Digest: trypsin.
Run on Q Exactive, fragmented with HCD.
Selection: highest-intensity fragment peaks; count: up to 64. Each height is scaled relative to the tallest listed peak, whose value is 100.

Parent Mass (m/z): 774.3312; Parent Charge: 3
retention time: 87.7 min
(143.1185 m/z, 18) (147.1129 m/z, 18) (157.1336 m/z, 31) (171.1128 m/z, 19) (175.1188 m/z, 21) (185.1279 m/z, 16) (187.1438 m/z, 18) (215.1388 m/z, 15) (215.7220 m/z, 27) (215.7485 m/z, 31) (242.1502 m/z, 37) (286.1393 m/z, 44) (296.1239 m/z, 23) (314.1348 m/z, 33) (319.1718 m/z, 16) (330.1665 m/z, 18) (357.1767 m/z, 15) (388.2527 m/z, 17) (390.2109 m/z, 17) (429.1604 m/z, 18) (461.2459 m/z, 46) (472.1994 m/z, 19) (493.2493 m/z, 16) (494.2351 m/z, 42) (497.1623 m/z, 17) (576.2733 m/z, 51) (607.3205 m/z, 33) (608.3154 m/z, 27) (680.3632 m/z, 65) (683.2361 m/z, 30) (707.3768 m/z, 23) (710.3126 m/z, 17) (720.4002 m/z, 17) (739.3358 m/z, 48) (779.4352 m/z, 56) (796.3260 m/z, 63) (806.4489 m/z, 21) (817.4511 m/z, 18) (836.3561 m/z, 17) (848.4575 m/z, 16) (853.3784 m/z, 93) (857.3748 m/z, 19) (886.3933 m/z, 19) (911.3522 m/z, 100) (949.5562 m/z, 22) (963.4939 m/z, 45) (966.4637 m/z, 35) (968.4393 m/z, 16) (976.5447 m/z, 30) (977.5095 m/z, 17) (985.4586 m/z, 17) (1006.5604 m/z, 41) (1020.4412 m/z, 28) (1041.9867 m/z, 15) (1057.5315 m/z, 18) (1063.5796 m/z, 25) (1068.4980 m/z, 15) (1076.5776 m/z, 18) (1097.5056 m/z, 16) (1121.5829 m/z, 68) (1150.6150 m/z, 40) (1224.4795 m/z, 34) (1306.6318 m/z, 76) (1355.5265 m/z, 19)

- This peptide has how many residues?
  Its length is 20 residues.

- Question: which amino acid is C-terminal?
  Arginine, R.

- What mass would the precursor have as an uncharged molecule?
  2319.972 Da = 3 × (m/z − 1.00728).

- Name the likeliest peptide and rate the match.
  HDDEWIDPTDMLNYDAASGR (confidence 99%)

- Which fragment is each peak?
    911.35 b7
  853.38 y8
  796.33 b6
  576.27 y6
  739.34 y7
  461.25 y5
  966.46 y9
  1224.48 b10
  314.13 DPT internal
  683.24 b5
  296.12 DPT-H2O internal
  175.12 y1
  1355.53 b11
  429.16 DPTD internal
  836.36 y8-NH3
  497.16 b4
  390.21 y4
  319.17 y3
  1097.51 y10

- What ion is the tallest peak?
  The ion at m/z 911.3522 is b7, corresponding to the first 7 residues (HDDEWID), charge 1+.

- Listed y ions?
  y1, y3, y4, y5, y6, y7, y8, y9 and y10.

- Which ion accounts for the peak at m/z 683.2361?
  m/z 683.2361 is b5: the first 5 residues (HDDEW), charge 1+.